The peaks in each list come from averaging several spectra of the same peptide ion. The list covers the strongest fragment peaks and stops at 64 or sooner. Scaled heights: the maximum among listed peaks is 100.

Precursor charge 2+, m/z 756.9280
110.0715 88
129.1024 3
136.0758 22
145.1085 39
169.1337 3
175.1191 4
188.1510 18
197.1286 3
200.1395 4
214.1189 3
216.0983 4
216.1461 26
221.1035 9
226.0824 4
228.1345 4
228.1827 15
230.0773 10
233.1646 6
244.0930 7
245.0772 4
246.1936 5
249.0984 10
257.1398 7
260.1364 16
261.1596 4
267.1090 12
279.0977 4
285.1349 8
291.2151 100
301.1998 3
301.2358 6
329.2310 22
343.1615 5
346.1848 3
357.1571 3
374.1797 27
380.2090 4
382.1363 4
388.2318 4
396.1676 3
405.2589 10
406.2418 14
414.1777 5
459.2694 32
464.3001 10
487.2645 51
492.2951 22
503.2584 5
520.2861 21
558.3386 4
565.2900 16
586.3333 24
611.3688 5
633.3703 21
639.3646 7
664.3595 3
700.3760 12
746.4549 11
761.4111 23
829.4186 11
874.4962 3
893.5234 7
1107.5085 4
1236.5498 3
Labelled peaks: [(291.2151, "y1 +K(+144.10)"), (405.2589, "y2 +N"), (565.2900, "y3 +C(+57.02)"), (664.3595, "y4 +V"), (761.4111, "y5 +P"), (874.4962, "y6 +L"), (216.1461, "b1 +(+144.10)-A"), (329.2310, "b2 +I"), (492.2951, "b3 +Y"), (639.3646, "b4 +F"), (388.2318, "y2-17"), (188.1510, "a1"), (301.2358, "a2"), (464.3001, "a3"), (611.3688, "a4"), (357.1571, "int. PVC(+57.02)"), (136.0758, "immonium Y"), (145.1085, "cleaved tag")]
Likeliest peptide: (+144.10)-AIYFLPVC(+57.02)NK(+144.10) 0.99
Formula: C66[13C]6H113N15[15N]2O16S
Calculated monoisotopic mass: 1511.8414 Da
Backbone bonds with an ion: 9 of 9
Order not fixed by the main ion series: none

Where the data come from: Organism: Plasmodium falciparum. Fragmentation technique: HCD.